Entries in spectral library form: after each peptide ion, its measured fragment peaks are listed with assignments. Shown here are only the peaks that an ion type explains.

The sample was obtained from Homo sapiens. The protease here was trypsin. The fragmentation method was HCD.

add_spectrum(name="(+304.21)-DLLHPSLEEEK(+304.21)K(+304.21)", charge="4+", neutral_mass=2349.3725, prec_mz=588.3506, data={110.071: (100, "immonium H"), 305.215: (10, "cleaved tag"), 420.242: (14, "b(1)"), 451.321: (28, "y(1)"), 533.324: (17, "b(2)"), 571.358: (4, "y(4)²⁺"), 618.414: (5, "a(3)"), 635.880: (4, "y(5)²⁺"), 646.409: (27, "b(3)"), 735.937: (5, "y(7)²⁺"), 755.473: (4, "a(4)"), 783.467: (5, "b(4)"), 784.467: (9, "y(8)²⁺")})
Confidence: 99%

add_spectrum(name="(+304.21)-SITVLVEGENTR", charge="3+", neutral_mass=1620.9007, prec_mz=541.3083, data={112.087: (4, "immonium R-NH3"), 158.092: (6, "y(1)-NH3"), 159.076: (4, "int EG-CO"), 169.061: (3, "int EG-H2O"), 173.128: (3, "int TV-CO"), 175.119: (18, "y(1)"), 185.165: (19, "int VL-CO"), 187.071: (4, "int EG"), 198.087: (2, "int NT-H2O"), 201.123: (9, "int TV"), 213.159: (8, "int VL"), 216.098: (3, "int NT"), 229.118: (7, "int VE"), 258.155: (4, "y(2)-H2O"), 259.140: (6, "y(2)-NH3"), 276.166: (5, "y(2)"), 301.115: (3, "int GEN"), 305.217: (2, "cleaved tag"), 373.181: (7, "y(3)-NH3"), 390.209: (15, "y(3)"), 392.247: (25, "b(1)"), 477.338: (5, "a(2)"), 487.320: (3, "b(2)-H2O"), 505.332: (27, "b(2)"), 519.251: (6, "y(4)"), 558.260: (2, "y(5)-H2O"), 559.247: (3, "y(5)-NH3"), 576.272: (88, "y(5)"), 578.383: (3, "a(3)"), 588.368: (62, "b(3)-H2O"), 606.378: (95, "b(3)"), 677.452: (15, "a(4)"), 687.306: (14, "y(6)-H2O"), 687.435: (26, "b(4)-H2O"), 705.316: (89, "y(6)"), 705.445: (100, "b(4)"), 804.382: (58, "y(7)"), 818.530: (35, "b(5)"), 917.464: (21, "y(8)"), 1016.532: (2, "y(9)")})
Confidence: 99%

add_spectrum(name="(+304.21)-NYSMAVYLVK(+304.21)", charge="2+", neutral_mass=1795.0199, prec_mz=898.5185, data={136.076: (40, "immonium Y"), 305.216: (51, "cleaved tag"), 419.260: (24, "b(1)"), 451.321: (100, "y(1)"), 550.390: (37, "y(2)"), 554.327: (19, "a(2)"), 582.325: (12, "b(2)"), 663.475: (18, "y(3)"), 669.353: (32, "b(3)"), 782.383: (14, "b(4)-H2O"), 800.393: (40, "b(4)"), 826.535: (25, "y(4)"), 843.442: (9, "a(5)"), 871.434: (69, "b(5)"), 942.508: (14, "a(6)"), 970.497: (75, "b(6)"), 1133.562: (42, "b(7)"), 1246.649: (21, "b(8)"), 1345.714: (11, "b(9)")})
Confidence: 99%

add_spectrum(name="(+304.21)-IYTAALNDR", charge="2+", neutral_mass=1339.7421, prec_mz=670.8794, data={112.087: (8, "immonium R-NH3"), 136.076: (4, "immonium Y"), 158.092: (11, "y(1)-NH3"), 175.119: (100, "y(1)"), 244.129: (4, "int TAA"), 273.119: (7, "y(2)-NH3"), 290.147: (5, "y(2)"), 305.216: (16, "cleaved tag"), 318.145: (5, "int YTA-H2O"), 336.156: (3, "int YTA"), 387.162: (13, "y(3)-NH3"), 390.305: (18, "a(1)"), 404.188: (4, "y(3)"), 407.191: (6, "int YTAA"), 418.300: (30, "b(1)"), 500.247: (5, "y(4)-NH3"), 517.272: (6, "y(4)"), 581.362: (11, "b(2)"), 588.309: (8, "y(5)"), 659.347: (11, "y(6)"), 664.402: (5, "b(3)-H2O"), 682.411: (15, "b(3)"), 735.437: (4, "b(4)-H2O"), 753.448: (23, "b(4)"), 760.393: (11, "y(7)"), 824.484: (28, "b(5)"), 906.433: (3, "y(8)-NH3"), 923.456: (37, "y(8)"), 937.571: (6, "b(6)")})
Confidence: 99%

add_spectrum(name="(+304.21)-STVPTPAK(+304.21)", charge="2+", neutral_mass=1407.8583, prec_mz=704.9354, data={181.097: (4, "int PT-H2O"), 199.109: (5, "int PT"), 305.216: (11, "cleaved tag"), 392.247: (25, "b(1)"), 451.321: (30, "y(1)"), 465.296: (5, "a(2)"), 475.284: (10, "b(2)-H2O"), 493.295: (48, "b(2)"), 564.368: (29, "a(3)"), 574.352: (15, "b(3)-H2O"), 592.362: (56, "b(3)"), 619.410: (100, "y(3)"), 720.455: (7, "y(4)"), 762.473: (6, "a(5)"), 790.461: (23, "b(5)"), 817.510: (79, "y(5)"), 916.581: (6, "y(6)")})
Confidence: 99%